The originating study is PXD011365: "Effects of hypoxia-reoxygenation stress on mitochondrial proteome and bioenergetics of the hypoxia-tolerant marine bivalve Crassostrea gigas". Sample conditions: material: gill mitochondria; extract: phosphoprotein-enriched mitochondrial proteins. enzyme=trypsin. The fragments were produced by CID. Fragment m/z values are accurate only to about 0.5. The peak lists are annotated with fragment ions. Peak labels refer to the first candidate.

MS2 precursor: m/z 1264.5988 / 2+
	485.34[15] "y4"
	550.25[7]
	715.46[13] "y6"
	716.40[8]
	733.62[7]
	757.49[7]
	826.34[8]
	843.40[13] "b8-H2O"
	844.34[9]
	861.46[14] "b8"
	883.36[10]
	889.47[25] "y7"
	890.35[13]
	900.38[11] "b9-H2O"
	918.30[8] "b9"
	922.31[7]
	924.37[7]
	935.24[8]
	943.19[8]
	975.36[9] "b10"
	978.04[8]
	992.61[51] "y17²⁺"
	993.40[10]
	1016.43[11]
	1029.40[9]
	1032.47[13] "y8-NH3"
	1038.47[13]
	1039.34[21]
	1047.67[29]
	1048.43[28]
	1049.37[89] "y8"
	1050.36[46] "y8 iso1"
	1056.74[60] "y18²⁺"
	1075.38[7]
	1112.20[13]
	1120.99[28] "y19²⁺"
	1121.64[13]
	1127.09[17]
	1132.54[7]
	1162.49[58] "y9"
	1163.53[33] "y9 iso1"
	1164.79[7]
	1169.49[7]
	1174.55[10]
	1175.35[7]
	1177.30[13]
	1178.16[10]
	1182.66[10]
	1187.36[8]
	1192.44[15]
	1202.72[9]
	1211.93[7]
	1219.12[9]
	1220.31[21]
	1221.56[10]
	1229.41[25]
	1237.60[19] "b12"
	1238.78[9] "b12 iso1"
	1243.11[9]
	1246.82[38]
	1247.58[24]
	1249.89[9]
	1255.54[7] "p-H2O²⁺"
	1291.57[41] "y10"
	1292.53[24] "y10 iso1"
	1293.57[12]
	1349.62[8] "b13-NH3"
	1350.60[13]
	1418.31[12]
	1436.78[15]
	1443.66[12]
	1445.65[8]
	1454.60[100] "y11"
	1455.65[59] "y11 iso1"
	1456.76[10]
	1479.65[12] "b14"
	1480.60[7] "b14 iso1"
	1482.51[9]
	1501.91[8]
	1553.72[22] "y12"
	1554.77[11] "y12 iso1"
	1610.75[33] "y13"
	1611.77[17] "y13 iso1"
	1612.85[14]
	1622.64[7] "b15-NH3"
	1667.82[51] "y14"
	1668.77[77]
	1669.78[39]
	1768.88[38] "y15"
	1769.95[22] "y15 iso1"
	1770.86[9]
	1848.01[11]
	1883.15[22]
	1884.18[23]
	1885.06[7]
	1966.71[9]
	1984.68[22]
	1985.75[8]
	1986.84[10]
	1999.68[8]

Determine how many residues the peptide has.
22 amino acid residues.

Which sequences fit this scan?
SSLEQTNTGGVYEIC[Carbamidomethyl]C[Propionamide]TEKPLK [90%]

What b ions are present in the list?
b8, b9, b10, b12 and b14.

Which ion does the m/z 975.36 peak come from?
The signal at m/z 975.36 corresponds to b10, namely the first 10 residues (SSLEQTNTGG), charge 1+.

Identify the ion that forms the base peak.
What appears at m/z 1454.60 is y11, namely the last 11 residues (YEICCTEKPLK), charge 1+.